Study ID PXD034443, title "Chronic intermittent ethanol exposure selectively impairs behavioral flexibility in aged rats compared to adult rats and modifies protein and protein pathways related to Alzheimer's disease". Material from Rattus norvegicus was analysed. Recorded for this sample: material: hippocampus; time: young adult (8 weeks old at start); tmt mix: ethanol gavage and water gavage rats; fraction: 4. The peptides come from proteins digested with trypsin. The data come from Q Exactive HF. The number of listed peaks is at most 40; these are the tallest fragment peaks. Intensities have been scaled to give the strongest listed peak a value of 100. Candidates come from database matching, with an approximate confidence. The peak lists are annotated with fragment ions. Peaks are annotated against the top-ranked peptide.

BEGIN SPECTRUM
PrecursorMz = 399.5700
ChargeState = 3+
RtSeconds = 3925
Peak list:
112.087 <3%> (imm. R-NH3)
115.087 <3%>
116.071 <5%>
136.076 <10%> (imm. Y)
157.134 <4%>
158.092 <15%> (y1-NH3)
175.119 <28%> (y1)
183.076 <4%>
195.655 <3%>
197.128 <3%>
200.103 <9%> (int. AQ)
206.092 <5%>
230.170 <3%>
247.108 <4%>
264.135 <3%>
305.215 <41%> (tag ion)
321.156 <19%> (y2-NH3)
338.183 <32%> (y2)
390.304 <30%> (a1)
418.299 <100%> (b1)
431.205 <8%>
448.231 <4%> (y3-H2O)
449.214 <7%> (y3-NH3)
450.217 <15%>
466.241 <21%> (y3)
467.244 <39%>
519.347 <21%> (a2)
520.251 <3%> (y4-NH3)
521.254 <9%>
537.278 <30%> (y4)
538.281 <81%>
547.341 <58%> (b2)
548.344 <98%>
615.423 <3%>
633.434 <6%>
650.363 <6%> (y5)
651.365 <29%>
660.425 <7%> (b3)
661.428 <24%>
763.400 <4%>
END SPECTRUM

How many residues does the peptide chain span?
Peptide length = 7 residues.

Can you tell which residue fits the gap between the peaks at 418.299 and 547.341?
The peaks are 129.042 apart, matching glutamate (E) with residue mass 129.043.

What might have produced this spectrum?
(tmtpro)-LELAQYR
Match probability: 99%
Competing matches: none in contention

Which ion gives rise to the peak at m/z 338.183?
m/z 338.183 is identified as y2, representing the last 2 residues (YR), charge 1+.

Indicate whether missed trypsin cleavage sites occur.
It has none.